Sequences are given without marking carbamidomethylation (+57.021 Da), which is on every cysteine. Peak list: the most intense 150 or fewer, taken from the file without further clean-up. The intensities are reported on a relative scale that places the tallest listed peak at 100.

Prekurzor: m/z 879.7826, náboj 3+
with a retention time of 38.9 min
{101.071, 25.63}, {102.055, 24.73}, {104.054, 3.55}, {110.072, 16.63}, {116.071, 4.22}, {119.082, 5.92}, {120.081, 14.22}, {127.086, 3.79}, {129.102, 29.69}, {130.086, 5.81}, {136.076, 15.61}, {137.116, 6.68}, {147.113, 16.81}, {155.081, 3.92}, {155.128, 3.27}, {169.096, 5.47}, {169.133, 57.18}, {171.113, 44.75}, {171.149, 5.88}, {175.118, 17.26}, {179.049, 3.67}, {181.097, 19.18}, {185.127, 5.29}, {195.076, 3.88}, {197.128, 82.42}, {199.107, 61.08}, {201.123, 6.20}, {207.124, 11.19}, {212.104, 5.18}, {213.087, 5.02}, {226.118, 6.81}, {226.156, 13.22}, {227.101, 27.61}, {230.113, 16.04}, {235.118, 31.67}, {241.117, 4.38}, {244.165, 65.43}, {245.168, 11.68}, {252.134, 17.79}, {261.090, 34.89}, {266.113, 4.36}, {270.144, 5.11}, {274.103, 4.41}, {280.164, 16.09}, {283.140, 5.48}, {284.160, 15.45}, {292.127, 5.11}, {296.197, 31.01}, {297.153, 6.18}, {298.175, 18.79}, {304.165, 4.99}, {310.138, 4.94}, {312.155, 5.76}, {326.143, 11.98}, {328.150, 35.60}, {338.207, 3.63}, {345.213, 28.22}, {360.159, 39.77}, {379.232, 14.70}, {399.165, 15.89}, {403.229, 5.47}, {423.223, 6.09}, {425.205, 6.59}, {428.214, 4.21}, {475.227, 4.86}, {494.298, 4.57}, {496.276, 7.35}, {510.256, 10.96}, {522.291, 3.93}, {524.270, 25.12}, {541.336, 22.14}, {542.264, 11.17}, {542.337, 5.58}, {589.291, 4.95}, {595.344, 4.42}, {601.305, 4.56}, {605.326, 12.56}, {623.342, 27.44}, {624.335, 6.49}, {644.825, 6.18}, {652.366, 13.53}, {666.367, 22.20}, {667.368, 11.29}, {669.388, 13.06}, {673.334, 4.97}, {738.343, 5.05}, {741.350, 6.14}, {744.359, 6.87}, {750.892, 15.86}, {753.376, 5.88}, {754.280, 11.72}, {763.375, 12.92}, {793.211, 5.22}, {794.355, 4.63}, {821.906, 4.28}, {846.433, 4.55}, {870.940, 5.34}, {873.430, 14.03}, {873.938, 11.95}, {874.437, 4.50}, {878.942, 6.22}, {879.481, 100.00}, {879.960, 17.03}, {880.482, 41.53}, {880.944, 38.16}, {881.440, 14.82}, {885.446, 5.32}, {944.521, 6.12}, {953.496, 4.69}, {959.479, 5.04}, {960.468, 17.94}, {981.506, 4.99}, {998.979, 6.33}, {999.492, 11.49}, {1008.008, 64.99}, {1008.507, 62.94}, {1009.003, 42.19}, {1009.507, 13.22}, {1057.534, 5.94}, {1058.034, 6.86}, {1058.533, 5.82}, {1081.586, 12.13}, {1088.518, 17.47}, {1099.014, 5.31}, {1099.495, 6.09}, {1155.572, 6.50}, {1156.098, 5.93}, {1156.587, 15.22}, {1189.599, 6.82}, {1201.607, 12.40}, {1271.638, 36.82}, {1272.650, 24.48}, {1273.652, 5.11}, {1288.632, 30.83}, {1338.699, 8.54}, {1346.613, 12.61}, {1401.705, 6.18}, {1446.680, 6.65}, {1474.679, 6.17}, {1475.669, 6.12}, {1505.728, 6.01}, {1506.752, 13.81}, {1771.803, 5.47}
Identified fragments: 101.071 = imm. Q; 102.055 = imm. E; 110.072 = imm. H; 129.102 = y1-H2O; 130.086 = y1-NH3; 147.113 = y1; 171.113 = a2; 181.097 = b2-H2O; 199.107 = b2; 226.156 = y2-H2O; 244.165 = y2; 245.168 = y2 isotope; 252.134 = int. PTA-H2O; 270.144 = int. PTA; 280.164 = int. VPT-H2O; 296.197 = int. PVV; 298.175 = int. VPT; 310.138 = b3-H2O; 312.155 = int. APE[Methyl]; 328.150 = b3; 345.213 = y3; 423.223 = int. PEPV; 425.205 = b4; 475.227 = int. PE[Methyl]PH; 494.298 = int. PVVPT; 496.276 = a5; 510.256 = int. PTAPE[Methyl]; 522.291 = int. PEPVV; 524.270 = b5; 541.336 = y5; 542.337 = y5 isotope; 595.344 = a6; 605.326 = b6-H2O; 623.342 = b6; 652.366 = y6-NH3; 669.388 = y6; 753.376 = y14++; 873.430 = y16++; 873.938 = y16++ isotope; 874.437 = y16++ 2nd isotope; 959.479 = y18++; 999.492 = y19-NH3++; 1008.008 = y19++; 1008.507 = y19++ isotope; 1009.003 = y19++ 2nd isotope; 1009.507 = y19++ 3rd isotope; 1057.534 = y20++; 1058.034 = y20++ isotope; 1058.533 = y20++ 2nd isotope; 1088.518 = b21-H2O++; 1156.587 = y11-H2O; 1271.638 = y12; 1272.650 = y12 isotope; 1273.652 = y12 2nd isotope; 1505.728 = y14
Best candidate: TPEPVVPTAPE[Methyl]PHPTTSTDQPVTPK
Reliability: 85%
Not ruled out: none of these, 15%
Calculated monoisotopic mass: 2636.3334 Da
Explained intensity: 48%
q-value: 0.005
Protein match: Mediator of DNA damage checkpoint protein 1 (MDC1, Q14676)
Location: 1608-1632
Taxon: Homo sapiens

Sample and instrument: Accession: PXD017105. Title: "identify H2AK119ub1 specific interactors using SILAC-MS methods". Material from Homo sapiens was analysed. The study seeks nuclear proteins that bind specifically to nucleosomes carrying H2A lysine 119 monoubiquitination. Immobilised unmodified H2A or H2AK119ub1 mononucleosomes were incubated with SILAC light or heavy 293T nuclear extracts, and the pull-downs were combined and analysed in forward and label-swapped reverse experiments, each in duplicate. SILAC-labelled 293T nuclear extract; pull-down with biotinylated H2A or H2AK119ub1 mononucleosomes on streptavidin beads; light and heavy eluates combined, in-gel digested; nano-LC-MS/MS on Easy nLC 1000 with Q Exactive. The sample: strain: HEK293T; material: nuclear extract pull-down; extract: mononucleosome pull-down, in-gel digest; bait: H2AK119ub1 mononucleosome and unmodified H2A mononucleosome mixed. The digestion used trypsin. Run on Q Exactive, fragmented with HCD.